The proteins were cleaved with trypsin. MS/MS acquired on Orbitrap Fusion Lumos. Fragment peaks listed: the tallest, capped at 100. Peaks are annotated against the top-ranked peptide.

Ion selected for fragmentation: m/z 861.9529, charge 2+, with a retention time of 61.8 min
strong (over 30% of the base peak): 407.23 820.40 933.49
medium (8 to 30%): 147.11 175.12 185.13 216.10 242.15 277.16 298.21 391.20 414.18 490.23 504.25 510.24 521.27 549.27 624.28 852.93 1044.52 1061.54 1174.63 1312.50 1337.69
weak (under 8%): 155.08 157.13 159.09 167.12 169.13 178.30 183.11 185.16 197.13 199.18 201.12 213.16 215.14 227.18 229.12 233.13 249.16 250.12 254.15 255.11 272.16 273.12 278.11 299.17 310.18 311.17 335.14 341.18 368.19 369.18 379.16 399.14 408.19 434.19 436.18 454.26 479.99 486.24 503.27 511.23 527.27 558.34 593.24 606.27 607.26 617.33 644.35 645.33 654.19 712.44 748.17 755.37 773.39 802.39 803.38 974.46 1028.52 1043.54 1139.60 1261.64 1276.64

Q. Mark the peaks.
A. {"147.11": "y1", "310.18": "y2", "407.23": "y3", "510.24": "y4", "624.28": "y5", "820.40": "y7", "933.49": "y8", "1061.54": "y9", "1174.63": "y10", "1337.69": "y11", "272.16": "b3", "549.27": "b5", "607.26": "y5-NH3", "803.38": "y7-NH3", "1044.52": "y9-NH3", "254.15": "b3-H2O", "368.19": "b4-H2O", "369.18": "b4-NH3", "644.35": "b6-H2O", "645.33": "b6-NH3", "773.39": "b7-NH3", "521.27": "a5", "852.93": "precursor-H2O++", "169.13": "int(PV-CO)", "197.13": "int(PV)", "216.10": "int(TN)", "242.15": "int(LQ)", "249.16": "int(YL-CO)", "250.12": "int(NY-CO)", "255.11": "int(GTN-H2O)", "273.12": "int(GTN)", "277.16": "int(YL)", "278.11": "int(NY)", "311.17": "int(PVN)", "379.16": "int(TNY)", "414.18": "int(PVNC)", "436.18": "int(GTNY)", "511.23": "int(PVNCP)"}

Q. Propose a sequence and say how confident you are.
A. LGTNYLQLPVNCPYK (99%)